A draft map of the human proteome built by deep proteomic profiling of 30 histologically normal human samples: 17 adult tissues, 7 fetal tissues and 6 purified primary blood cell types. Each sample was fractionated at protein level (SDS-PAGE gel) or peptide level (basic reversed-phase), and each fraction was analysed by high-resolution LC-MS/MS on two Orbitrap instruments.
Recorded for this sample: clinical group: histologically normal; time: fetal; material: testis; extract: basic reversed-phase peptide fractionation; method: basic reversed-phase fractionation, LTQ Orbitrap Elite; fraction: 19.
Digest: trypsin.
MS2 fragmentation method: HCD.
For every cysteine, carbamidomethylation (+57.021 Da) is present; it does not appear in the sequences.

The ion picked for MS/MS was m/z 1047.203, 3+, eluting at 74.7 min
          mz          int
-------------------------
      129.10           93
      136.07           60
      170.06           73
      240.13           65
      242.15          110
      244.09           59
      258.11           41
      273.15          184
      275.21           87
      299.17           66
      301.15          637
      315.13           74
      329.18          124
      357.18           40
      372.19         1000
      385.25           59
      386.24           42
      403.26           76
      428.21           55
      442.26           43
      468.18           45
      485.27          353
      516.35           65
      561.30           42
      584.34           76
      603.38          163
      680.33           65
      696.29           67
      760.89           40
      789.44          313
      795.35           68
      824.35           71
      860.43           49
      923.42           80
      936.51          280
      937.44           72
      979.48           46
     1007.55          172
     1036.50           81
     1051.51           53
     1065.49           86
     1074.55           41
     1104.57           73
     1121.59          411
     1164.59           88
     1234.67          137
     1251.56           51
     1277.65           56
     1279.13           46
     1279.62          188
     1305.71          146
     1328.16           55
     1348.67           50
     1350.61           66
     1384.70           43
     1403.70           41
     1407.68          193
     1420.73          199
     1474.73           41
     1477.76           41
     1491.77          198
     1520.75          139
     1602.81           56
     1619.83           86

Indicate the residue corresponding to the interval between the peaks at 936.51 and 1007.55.
The gap equals 71.04 and corresponds to alanine (A), which has a residue mass of 71.04.

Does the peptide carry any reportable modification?
Yes. Mods: carbamylation on the N-terminus.

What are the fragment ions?
275.21	y2
403.26	y3
516.35	y4
603.38	y5
789.44	y7
936.51	y8
1007.55	y9
1121.59	y10
561.30	y10++
1234.67	y11
1305.71	y12
1420.73	y13
1491.77	y14
1619.83	y15
1328.16	y24++
1384.70	y25++
301.15	b3
372.19	b4
485.27	b5
584.34	b6
1051.51	b10
1164.59	b11
1279.62	b12
1407.68	b13
1520.75	b14
760.89	b14++
860.43	b16++
129.10	y1-H2O
385.25	y3-H2O
386.24	y3-NH3
1104.57	y10-NH3
1403.70	y13-NH3
1602.81	y15-NH3
170.06	b2-H2O
273.15	a3
242.15	internal-QL
244.09	internal-DQ
258.11	internal-ADA
299.17	internal-AIN
315.13	internal-QAD
329.18	internal-SLQ
357.18	internal-LDQ
428.21	internal-LQAD
468.18	internal-SQHD

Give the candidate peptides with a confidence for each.
[+43.0058]-SGLAIVSQHDLDQLQADAINAFGESLQKK
Certainty: firm

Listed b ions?
b3, b4, b5, b6, b10, b11, b12, b13, b14 and b16.

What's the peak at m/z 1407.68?
The peak at m/z 1407.68 is assigned to b13, which represents the first 13 residues (SGLAIVSQHDLDQ), charge 1+.

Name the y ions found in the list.
y2, y3, y4, y5, y7, y8, y9, y10, y11, y12, y13, y14, y15, y24 and y25.

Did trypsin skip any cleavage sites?
1, located after K28.